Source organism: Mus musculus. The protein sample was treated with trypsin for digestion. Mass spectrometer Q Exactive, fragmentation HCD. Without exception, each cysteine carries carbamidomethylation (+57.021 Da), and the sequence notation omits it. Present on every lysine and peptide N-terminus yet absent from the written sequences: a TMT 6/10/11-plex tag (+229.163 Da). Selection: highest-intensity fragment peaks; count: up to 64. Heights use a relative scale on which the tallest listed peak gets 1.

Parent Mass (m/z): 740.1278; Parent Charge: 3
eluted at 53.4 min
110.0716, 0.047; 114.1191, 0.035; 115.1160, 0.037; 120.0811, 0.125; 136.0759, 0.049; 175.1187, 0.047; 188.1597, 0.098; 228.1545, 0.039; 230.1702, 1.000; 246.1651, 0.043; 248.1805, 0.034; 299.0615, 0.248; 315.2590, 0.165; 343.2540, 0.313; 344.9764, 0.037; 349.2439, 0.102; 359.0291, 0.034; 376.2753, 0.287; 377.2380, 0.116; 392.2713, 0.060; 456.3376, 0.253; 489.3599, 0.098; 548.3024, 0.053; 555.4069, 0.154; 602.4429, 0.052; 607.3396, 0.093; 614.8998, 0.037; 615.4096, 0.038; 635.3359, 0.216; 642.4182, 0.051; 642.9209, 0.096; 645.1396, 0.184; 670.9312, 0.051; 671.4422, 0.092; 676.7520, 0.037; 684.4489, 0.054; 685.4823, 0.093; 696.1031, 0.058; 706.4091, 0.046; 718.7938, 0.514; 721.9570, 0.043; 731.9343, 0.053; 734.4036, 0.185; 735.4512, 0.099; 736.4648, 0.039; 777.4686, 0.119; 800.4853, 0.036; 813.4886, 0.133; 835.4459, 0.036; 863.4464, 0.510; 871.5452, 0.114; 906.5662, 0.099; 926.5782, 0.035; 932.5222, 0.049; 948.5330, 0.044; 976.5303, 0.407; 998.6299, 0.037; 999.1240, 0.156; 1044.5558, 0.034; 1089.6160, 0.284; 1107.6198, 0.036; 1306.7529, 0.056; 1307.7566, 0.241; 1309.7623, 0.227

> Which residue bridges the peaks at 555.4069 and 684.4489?
Between the peaks lies a gap of 129.0420, matching glutamate (E), for which the residue mass is 129.0426.

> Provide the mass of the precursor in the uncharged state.
2217.362 Da [(m/z − 1.00728) × 3].

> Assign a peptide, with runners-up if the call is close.
LLVEEIKGEM(ox)LLK
P(correct): 99%

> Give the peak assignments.
tag ion (230.1702); a1 (315.2590); b1 (343.2540); y1 (376.2753); b2 (456.3376); y2 (489.3599); b3 (555.4069); y3 (602.4429); b7 2+ (642.4182); b8 2+ (670.9312); b4 (684.4489); y4-CH4SO (685.4823); parent-CH4SO 3+ (718.7938); b9 2+ (735.4512); b5 (813.4886); y6-CH4SO (871.5452); b6 (926.5782)

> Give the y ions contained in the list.
y1, y2 and y3.

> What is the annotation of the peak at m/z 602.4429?
m/z: 602.4429 | Ion: y3 | Description: the last 3 residues (LLK), charge 1+